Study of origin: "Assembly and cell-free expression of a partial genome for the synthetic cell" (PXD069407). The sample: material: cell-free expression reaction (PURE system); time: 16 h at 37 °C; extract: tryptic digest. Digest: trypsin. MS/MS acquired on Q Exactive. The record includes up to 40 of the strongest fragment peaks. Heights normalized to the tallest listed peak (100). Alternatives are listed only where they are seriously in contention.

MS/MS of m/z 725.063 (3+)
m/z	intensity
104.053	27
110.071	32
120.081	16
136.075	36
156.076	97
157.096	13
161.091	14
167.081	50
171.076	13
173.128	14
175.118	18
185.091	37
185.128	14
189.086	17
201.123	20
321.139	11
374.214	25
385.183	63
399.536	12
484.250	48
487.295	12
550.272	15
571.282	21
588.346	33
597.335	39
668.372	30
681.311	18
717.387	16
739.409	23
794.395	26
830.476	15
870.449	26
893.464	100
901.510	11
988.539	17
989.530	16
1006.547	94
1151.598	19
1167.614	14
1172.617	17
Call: NNIAHMLVLPSLMAAIVTQH
Estimated confidence: almost certain
Lower-ranked matches: n/a
Share of listed intensity explained: 75%; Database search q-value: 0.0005; Protein match: Glycerol-3-phosphate acyltransferase (plsB, P58130); Protein positions: 611-630; Observed mass: 2172.167 Da; Termini: one end was not made by the enzyme
Ion assignments:
| m/z | ion |
|---|---|
| 104.053 | immonium M |
| 110.071 | immonium H |
| 156.076 | y1 |
| 157.096 | PS-CO internal |
| 167.081 | PS-H2O internal |
| 173.128 | SL-CO internal |
| 185.091 | PS internal |
| 185.128 | IA internal |
| 201.123 | SL internal |
| 385.183 | y3 |
| 484.250 | y4 |
| 550.272 | b5 |
| 597.335 | y5 |
| 668.372 | y6 |
| 681.311 | b6 |
| 739.409 | y7 |
| 794.395 | b7 |
| 870.449 | y8 |
| 893.464 | b8 |
| 988.539 | b9-H2O |
| 989.530 | b9-NH3 |
| 1006.547 | b9 |
| 1167.614 | y11 |
| 1172.617 | b11-H2O |